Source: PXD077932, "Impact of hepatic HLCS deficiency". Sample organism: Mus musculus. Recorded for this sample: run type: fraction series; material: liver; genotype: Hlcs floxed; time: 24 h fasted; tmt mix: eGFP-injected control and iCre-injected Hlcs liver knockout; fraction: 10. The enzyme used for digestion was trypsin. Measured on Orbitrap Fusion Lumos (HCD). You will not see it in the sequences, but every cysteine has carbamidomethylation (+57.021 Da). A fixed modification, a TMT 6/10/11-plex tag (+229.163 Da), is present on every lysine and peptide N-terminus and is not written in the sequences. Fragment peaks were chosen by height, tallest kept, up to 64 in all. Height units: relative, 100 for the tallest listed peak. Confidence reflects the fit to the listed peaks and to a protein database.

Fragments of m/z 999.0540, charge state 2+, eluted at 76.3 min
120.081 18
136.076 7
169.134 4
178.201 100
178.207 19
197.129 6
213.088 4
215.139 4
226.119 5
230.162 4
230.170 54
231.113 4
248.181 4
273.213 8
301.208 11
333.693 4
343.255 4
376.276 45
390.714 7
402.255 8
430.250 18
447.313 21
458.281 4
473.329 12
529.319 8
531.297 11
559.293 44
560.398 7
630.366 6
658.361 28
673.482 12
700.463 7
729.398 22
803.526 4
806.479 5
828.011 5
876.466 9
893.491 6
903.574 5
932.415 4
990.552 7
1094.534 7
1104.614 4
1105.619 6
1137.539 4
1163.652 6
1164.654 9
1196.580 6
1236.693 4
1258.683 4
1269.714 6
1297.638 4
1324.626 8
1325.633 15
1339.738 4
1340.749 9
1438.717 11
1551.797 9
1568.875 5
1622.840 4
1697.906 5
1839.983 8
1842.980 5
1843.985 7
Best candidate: AEEVAFW[Dioxidation]TELLAK (90%)
Mods: dioxidation on W7
Chemical formula: C87[13C]8H147N17[15N]2O27
Precursor error: +0.6 ppm
Share of listed intensity explained: 50%
Bond coverage: 11 of 12
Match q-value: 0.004
Measured neutral mass: 1996.093 Da
Stretches of unproven order: T8-E9
Marked peaks: intact tag = 230.170, y1 = 376.276, b3 = 559.293, b4 = 658.361, b5 = 729.398, y2 = 447.313, F immonium = 120.081, b2 = 430.250, y4 = 673.482, a3 = 531.297, b1 = 301.208, b6 = 876.466, a2 = 402.255, a1 = 273.213, b9 = 1324.626, y3 = 560.398, b7 = 1094.534, a4 = 630.366, y7-17 13C = 1105.619, y6 = 903.574, y7-17 = 1104.614, y9 = 1339.738